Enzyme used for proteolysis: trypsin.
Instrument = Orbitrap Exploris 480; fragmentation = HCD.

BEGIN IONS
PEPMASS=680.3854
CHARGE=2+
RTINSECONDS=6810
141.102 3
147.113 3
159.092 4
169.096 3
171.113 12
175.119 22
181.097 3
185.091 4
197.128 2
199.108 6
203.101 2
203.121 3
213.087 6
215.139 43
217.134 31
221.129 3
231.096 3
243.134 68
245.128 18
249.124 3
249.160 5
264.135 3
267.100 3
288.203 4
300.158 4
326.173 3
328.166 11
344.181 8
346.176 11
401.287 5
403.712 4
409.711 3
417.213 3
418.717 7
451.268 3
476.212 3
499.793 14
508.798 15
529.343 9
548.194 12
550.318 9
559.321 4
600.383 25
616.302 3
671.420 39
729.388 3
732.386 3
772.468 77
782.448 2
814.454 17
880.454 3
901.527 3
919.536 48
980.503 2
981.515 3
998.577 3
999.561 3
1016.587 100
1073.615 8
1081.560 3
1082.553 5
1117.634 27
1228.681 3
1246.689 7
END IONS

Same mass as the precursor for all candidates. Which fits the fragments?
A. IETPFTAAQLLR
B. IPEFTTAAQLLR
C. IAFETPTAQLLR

The peptide is IETPFTAAQLLR (A). In terms of matched b and y ions, the counts are 15 for A, 8 for B and 6 for C.

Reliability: firm, 99%
Peaks accounted for:
1016.59  y9
772.47  y7
243.13  b2
919.54  y8
215.14  a2
671.42  y6
217.13  int(PF-CO)
1117.63  y10
600.38  y5
175.12  y1
245.13  int(PF)
508.80  y9^2+
499.79  y9-H2O^2+
171.11  int(TP-CO)
328.17  int(TPF-H2O)
346.18  int(TPF)
529.34  y4
550.32  y10-H2O^2+
344.18  b3
1246.69  y11
213.09  int(ET-H2O)
199.11  int(TP)
401.29  y3
288.20  y2
559.32  y10^2+
417.21  int(PFTA)
221.13  int(FT-CO)
181.10  int(TP-H2O)
901.53  y8-H2O
451.27  y8-H2O^2+
249.12  int(FT)
999.56  y9-NH3
326.17  b3-H2O
998.58  y9-H2O
231.10  int(ET)
203.10  int(ET-CO)